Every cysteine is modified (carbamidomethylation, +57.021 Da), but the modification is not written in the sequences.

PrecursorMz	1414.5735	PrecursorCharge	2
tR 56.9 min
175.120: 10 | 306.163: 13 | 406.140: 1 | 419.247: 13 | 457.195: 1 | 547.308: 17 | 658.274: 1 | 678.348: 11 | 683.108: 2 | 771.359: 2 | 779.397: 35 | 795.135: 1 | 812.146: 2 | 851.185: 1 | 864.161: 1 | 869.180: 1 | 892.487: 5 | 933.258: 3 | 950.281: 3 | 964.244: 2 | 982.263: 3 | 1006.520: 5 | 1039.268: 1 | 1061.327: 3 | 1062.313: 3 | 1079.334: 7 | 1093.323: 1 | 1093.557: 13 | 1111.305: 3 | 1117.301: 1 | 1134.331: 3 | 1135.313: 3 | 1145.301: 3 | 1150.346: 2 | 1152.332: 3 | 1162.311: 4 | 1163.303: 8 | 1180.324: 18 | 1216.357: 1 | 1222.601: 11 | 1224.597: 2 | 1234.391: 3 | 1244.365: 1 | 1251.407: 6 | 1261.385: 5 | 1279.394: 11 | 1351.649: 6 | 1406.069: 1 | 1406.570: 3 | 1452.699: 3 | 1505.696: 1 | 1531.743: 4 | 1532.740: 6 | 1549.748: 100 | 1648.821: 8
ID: (+42.01)-CCNDEGLECVPTEESNITMQIMR, probability 0.90
Mods: acetylation on the N-terminus; Formula: C111H182N32O44S5; Precursor error: -9.4 ppm; Backbone bonds with an ion: 14 of 22; Protein: Vascular endothelial growth factor A, long form (VEGFA, P15692); Protein positions: 266-288; Observed mass: 2827.132 Da; Order taken from the database: C1-C9
Peak annotations:
y1	175.120
y2	306.163
y3	419.247
internal-PTEE	457.195
y4	547.308
internal-PTEESN	658.274
y5	678.348
y6	779.397
y7	892.487
y8	1006.520
y9	1093.557
y10	1222.601
y11	1351.649
y12	1452.699
y13-H2O	1531.743
y13-H2O M+1	1532.740
y13	1549.748
y14	1648.821

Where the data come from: The biological source of the sample is Homo sapiens. Fragmented by HCD.